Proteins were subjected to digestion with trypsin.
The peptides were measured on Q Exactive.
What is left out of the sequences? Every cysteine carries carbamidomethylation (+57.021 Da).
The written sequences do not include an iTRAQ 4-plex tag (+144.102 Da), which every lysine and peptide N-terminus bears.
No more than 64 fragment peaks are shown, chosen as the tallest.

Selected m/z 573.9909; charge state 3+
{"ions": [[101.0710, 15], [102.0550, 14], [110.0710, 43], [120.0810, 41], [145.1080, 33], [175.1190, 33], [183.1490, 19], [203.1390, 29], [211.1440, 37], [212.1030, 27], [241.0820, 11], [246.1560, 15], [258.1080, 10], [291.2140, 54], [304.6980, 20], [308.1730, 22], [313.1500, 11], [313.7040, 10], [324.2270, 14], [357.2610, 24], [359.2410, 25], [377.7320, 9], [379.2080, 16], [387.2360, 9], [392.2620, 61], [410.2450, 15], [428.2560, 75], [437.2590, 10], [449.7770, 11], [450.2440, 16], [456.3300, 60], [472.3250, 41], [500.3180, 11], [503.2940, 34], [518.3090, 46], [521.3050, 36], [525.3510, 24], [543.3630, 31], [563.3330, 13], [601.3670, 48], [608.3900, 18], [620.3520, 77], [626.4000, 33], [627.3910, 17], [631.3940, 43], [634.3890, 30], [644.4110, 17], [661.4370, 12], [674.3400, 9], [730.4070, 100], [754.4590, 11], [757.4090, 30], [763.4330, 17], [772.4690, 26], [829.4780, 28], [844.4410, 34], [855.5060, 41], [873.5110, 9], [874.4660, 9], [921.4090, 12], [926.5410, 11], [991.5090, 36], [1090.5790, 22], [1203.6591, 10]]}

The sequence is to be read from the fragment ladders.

Precursor neutral mass is 1718.951 Da (m/z 573.9909, charge state 3+).

y-ion ladder, read starting at the C-terminus, from H2O plus a proton (19.018):
y1 291.2140: +272.1962 = K(+144.10)
y2 392.2620: +101.0480 = T
y3 521.3050: +129.0430 = E
y4 634.3890: +113.0840 = L/I
y5 763.4330: +129.0440 = E
What is left from the last y ion to MH+: 956.53 = a gap that this step does not resolve

The b-ion series, read from the N-terminus, with a start of 1.007 (one proton):
b1 246.1560: +245.1487 = T with the terminal +144.10
b2 359.2410: +113.0850 = L/I
b3 472.3250: +113.0840 = L/I
b4 601.3670: +129.0420 = E
b5 730.4070: +129.0400 = E
b6 829.4780: +99.0710 = V

Given the precursor mass, the b ion at 829.4780 and the y ion at 763.4330 break bonds that are 128.05 apart: Q

The peptide that matches is TLLEEVQELETK, with a calculated mass of 1718.955 Da. The mass differences alone cannot distinguish L from I.

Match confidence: confident, 99%
Marked peaks: 101.0710 (imm(Q)), 102.0550 (imm(E)), 145.1080 (cleaved tag), 246.1560 (b1), 291.2140 (y1), 359.2410 (b2), 392.2620 (y2), 472.3250 (b3), 503.2940 (y3-H2O), 521.3050 (y3), 601.3670 (b4), 634.3890 (y4), 730.4070 (b5), 763.4330 (y5), 829.4780 (b6), 874.4660 (y6-NH3)